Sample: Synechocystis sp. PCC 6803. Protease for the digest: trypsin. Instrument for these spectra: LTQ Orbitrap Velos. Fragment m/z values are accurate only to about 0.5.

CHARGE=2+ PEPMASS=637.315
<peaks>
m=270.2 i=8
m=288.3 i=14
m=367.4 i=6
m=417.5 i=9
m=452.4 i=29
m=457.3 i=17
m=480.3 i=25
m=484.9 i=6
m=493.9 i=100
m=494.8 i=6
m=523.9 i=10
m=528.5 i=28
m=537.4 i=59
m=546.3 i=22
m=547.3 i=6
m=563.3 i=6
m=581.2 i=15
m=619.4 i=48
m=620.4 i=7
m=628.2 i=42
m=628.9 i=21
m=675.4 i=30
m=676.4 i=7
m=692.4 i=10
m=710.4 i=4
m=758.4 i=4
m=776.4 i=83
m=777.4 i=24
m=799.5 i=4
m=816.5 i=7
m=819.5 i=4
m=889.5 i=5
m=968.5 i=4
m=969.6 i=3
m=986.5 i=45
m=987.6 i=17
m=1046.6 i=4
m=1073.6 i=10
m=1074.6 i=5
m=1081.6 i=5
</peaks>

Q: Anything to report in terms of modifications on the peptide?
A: None to report.

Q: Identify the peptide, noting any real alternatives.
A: EASPITEEEIR
Certainty: 0.99
Other contenders: none

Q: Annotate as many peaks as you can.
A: {"y2": 288.3, "y3": 417.5, "b5-H2O": 480.3, "y8-H2O^2": 484.9, "y8^2": 493.9, "y9-H2O^2 or y4-H2O": 528.5, "y9^2": 537.4, "y4": 546.3, "y4 iso1": 547.3, "b6-H2O": 581.2, "parent-H2O^2": 628.2, "y5": 675.4, "y5 iso1": 676.4, "b7-H2O": 710.4, "y6-H2O": 758.4, "y6": 776.4, "y6 iso1": 777.4, "y7": 889.5, "y8": 986.5, "y8 iso1": 987.6, "y9": 1073.6, "y9 iso1": 1074.6, "b10-H2O": 1081.6}

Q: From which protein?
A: UPF0053 protein sll0260 (sll0260, P74409), residues 177 to 187.

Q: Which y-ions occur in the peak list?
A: y2, y3, y4, y5, y6, y7, y8 and y9.

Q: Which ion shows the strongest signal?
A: mz=493.9; ion=y8^2; description=the last 8 residues (PITEEEIR), charge 2+

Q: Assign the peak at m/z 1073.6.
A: That peak, m/z 1073.6, is y9: the last 9 residues (SPITEEEIR), charge 1+.